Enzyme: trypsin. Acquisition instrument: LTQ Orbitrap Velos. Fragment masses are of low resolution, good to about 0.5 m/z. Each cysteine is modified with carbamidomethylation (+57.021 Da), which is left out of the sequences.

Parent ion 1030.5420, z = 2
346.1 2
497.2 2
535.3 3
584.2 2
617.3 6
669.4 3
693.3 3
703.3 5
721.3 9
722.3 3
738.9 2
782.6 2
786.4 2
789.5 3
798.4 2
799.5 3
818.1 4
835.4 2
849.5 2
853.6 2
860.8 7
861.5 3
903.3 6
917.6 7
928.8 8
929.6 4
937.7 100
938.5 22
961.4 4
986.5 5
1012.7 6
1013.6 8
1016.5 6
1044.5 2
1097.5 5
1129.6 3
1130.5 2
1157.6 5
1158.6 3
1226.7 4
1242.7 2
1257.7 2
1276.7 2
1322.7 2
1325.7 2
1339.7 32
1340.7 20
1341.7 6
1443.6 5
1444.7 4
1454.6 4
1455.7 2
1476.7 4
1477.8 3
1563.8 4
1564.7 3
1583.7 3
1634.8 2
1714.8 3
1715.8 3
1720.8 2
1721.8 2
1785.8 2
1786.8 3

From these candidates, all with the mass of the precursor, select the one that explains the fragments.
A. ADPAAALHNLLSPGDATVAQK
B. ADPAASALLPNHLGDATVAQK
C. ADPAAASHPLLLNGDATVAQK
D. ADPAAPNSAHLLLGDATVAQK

Candidate C, ADPAAASHPLLLNGDATVAQK. Matched ions (b and y): 15 for A, 15 for B, 24 for C and 13 for D.

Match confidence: 0.99
Identified fragments: 346.1 is y3; 497.2 is b6; 584.2 is b7; 617.3 is y6; 693.3 is a8; 703.3 is b8-H2O; 721.3 is b8; 722.3 is b8 isotope; 789.5 is y8; 853.6 is y17^2; 903.3 is y9; 928.8 is y19-H2O^2; 937.7 is y19^2; 1044.5 is b11; 1157.6 is b12; 1158.6 is b12 isotope; 1322.7 is y13-NH3; 1339.7 is y13; 1340.7 is y13 isotope; 1443.6 is b15; 1444.7 is b15 isotope; 1476.7 is y14; 1477.8 is y14 isotope; 1563.8 is y15; 1564.7 is y15 isotope; 1714.8 is b18; 1715.8 is b18 isotope; 1785.8 is b19; 1786.8 is b19 isotope